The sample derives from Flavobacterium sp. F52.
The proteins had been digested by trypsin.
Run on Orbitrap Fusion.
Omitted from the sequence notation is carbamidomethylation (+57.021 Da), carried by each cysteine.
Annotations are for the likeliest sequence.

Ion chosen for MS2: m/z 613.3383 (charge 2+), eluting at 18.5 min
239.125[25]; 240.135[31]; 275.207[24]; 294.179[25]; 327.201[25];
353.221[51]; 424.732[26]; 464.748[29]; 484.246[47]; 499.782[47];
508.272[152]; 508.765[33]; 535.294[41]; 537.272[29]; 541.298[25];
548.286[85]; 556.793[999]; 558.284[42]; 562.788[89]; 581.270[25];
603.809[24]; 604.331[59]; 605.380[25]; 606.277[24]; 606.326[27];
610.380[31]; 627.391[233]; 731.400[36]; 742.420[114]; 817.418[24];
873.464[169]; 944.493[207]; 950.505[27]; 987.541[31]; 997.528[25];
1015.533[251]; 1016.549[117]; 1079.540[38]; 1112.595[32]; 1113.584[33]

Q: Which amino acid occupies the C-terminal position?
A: Lysine, symbol K.

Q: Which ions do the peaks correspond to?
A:
y5+	627.39
y6+ +D	742.42
y7+ +M	873.46
y8+ +A	944.49
y9+ +A	1015.53
y9++	508.27
y10+ +P	1112.60
y10++	556.79
b4+	353.22
y9-H2O+	997.53
y10-NH3++	548.29
b6-H2O+	581.27
precursor-H2O++	604.33
PAA internal	240.14

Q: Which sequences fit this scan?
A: LPAAMDNRPLK 0.99

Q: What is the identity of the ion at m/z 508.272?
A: m/z 508.272 is identified as y9++, representing the last 9 residues (AAMDNRPLK), charge 2+.

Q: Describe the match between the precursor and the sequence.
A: -2.3 ppm, based on a calculated m/z of 613.3397.

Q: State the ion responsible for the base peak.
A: The peak at m/z 556.793 belongs to y10++, i.e. the last 10 residues (PAAMDNRPLK), charge 2+.

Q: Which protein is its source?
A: UvrABC system protein B (uvrB, A0A444VXT0, Flavobacterium anhuiense), residues 366 to 376.